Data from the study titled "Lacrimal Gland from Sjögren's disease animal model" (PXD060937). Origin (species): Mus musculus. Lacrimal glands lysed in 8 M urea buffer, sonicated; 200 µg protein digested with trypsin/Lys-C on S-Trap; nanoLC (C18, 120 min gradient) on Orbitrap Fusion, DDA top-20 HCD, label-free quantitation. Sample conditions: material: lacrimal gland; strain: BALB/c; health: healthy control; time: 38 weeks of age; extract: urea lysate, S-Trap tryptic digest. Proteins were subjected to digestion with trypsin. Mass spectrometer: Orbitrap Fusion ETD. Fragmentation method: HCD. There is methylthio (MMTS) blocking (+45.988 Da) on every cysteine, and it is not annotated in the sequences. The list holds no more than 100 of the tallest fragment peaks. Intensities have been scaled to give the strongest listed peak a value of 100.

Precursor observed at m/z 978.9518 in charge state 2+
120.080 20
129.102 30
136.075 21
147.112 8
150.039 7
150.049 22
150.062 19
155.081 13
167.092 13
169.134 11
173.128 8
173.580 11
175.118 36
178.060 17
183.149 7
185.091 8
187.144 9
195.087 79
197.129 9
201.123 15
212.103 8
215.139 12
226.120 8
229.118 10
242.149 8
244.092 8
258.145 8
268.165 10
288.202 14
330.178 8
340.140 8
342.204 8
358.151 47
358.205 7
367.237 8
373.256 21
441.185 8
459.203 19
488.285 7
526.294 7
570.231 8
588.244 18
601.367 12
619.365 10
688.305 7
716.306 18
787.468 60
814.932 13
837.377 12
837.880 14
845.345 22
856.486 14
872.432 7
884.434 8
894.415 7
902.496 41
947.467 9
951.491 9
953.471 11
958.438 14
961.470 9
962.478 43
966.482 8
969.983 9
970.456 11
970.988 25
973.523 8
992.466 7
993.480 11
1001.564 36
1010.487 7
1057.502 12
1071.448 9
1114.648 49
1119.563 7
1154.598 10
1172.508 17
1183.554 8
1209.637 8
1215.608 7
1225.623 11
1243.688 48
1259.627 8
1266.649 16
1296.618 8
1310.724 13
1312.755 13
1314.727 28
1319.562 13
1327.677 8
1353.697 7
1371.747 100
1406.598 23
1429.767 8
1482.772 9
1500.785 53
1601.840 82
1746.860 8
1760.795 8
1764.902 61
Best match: VPSPGISFTYCENPMIR
Certainty: high, 90%
Other candidates: none found
Modified residues: only the fixed ones | Error: -2.7 ppm | Bonds covered: 8 of 16 | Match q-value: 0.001 | Measured neutral mass: 1955.889 Da | Stretches of unproven order: V1-P2, P4-I6, Y10-M15
Peak labels:
- 175.118: y1
- 1406.598: y11
- 136.075: imm Y
- 120.080: imm F
- 1172.508: y9
- 837.880: y14 2+ iso1
- 288.202: y2
- 1319.562: y10
- 837.377: y14 2+
- 169.134: a2
- 970.456: parent-NH3 2+
- 1071.448: y8
- 197.129: b2
- 1760.795: y15